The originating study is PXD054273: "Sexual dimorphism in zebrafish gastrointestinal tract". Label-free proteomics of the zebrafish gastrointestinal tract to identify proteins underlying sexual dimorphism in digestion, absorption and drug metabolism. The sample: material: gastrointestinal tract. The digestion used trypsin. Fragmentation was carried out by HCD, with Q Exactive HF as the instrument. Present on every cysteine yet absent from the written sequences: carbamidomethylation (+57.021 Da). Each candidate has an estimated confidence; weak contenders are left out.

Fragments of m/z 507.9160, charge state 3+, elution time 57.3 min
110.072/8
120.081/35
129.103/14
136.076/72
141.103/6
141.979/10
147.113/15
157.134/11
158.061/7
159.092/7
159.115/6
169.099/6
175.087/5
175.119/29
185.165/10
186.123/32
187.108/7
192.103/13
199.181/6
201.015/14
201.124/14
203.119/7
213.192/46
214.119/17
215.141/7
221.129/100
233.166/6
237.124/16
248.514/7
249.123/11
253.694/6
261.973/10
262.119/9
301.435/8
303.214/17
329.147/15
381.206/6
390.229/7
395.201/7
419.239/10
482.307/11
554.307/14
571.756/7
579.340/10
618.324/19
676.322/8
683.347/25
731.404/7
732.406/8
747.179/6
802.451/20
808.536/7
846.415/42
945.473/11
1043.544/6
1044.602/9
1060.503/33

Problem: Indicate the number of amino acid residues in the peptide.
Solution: Residue count: 12.

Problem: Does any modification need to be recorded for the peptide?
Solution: No modifications to list.

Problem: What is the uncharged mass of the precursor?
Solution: 1520.726 Da, which is the difference m/z − 1.00728 multiplied by 3.

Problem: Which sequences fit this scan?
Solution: TFNVDVYEEIHR
Certainty: confident

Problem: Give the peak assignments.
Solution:
110.072,imm. H
120.081,imm. F
136.076,imm. Y
175.119,y1
186.123,internal NV-28
214.119,internal NV
221.129,a2
249.123,b2
262.119,internal FN
329.147,internal NVD
554.307,y4
676.322,b6
683.347,y5
846.415,y6
945.473,y7
1060.503,y8

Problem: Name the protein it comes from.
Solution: COP9 signalosome complex subunit 1 isoform X1 (gps1, A0AC58IZP2), residues 144 to 155.

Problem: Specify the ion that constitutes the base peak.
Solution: The peak at m/z 221.129 is assigned to a2, which represents the first 2 residues (TF), charge 1+, minus CO.